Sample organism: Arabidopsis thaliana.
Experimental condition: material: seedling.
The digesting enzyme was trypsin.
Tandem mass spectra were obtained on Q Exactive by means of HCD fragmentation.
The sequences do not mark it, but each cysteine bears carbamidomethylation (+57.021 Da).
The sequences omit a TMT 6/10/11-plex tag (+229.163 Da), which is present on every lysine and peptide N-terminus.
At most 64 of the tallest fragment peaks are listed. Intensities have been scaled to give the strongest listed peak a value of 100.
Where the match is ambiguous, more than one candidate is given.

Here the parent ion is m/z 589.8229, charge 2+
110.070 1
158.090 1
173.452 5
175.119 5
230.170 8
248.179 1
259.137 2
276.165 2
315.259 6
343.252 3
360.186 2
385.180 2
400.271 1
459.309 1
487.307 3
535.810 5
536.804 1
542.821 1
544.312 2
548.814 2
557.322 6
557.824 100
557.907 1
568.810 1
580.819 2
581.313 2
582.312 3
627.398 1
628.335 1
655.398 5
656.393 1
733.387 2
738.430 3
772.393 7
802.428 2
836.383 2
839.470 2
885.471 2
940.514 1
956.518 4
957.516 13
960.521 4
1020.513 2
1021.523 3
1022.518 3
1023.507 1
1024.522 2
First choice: IGSPAM[Oxidation]TTR [confident]
PTMs: oxidation on M6 | Chemical formula: C46[13C]4H88N13[15N]O16S | Precursor error: -1.3 ppm | Share of listed intensity explained: 70% | Bond coverage: 7 of 8 | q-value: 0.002 | Neutral mass: 1177.631 Da
Assignments: 158.090 y1-NH3; 175.119 y1; 230.170 intact tag; 259.137 y2-NH3; 276.165 y2; 315.259 a1; 343.252 b1; 360.186 y3-NH3; 400.271 b2; 459.309 a3; 487.307 b3; 557.824 p-CH4SO(2+); 580.819 p-H2O(2+); 581.313 p-NH3(2+); 627.398 a5; 628.335 y6-CH4SO; 655.398 b5; 738.430 b6-CH4SO; 772.393 y8-CH4SO; 802.428 b6; 836.383 y8; 885.471 b7-H2O